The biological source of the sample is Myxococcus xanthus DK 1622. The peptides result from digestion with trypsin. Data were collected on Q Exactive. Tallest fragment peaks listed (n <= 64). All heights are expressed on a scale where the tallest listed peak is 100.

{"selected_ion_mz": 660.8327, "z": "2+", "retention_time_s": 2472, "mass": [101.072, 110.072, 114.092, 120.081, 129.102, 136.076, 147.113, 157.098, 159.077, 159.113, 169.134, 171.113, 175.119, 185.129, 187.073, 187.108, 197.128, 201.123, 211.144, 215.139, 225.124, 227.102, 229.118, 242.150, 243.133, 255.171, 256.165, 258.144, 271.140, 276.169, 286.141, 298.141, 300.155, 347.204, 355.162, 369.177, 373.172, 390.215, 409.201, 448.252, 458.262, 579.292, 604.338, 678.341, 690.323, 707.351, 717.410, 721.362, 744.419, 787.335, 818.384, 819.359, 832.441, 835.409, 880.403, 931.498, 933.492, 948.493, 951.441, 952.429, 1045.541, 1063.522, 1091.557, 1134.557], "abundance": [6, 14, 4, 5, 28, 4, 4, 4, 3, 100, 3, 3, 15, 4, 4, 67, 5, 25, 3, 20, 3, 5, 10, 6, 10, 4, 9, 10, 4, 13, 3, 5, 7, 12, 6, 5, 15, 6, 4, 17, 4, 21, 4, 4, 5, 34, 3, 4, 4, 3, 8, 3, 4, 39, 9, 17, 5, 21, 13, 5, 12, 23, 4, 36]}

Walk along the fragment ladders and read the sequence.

From precursor m/z 660.8327 and charge 2+, the neutral mass comes to 1319.651 Da.

Take water plus a proton (19.018) as the start and read the y series from the C-terminus:
y1 175.119: +156.101 = R
y2 276.169: +101.050 = T
y3 347.204: +71.035 = A
y4 448.252: +101.048 = T
y5 579.292: +131.040 = M
y6 707.351: +128.059 = Q
y7 835.409: +128.058 = Q
y8 948.493: +113.084 = L/I
y9 1063.522: +115.029 = D
y10 1134.557: +71.035 = A
Last y ion to MH+: 186.10 = a gap consistent with S + V

Here is the b series, read from the N-terminus and starting from a proton (1.007):
b2 187.108: +186.101 = a gap consistent with S + V
b3 258.144: +71.036 = A
b4 373.172: +115.028 = D

Reading, N- to C-terminus: <186.101>ADLQQMTATR (unresolved stretches are given as masses). Mass does not tell L from I, so L stands for either.

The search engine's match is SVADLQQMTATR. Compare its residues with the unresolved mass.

The gap of 186.101 is SV, calculated 186.100.
The whole peptide comes to 1319.650 Da, against 1319.651 measured.

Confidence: 99%
Fragment annotation:
ion	m/z
y1	175.119
y2	276.169
y3	347.204
y4	448.252
y5	579.292
y6	707.351
y7	835.409
y8	948.493
y9	1063.522
y10	1134.557
b2	187.108
b3	258.144
b4	373.172
y6-17	690.323
y7-17	818.384
y7-18^2+	409.201
b4-18	355.162
a2	159.113
internal AD-28	159.077
internal VA	171.113
internal AD	187.073
internal DL-28	201.123
internal DL	229.118
internal LQ	242.150
internal VAD	286.141
internal ADL	300.155
immonium Q	101.072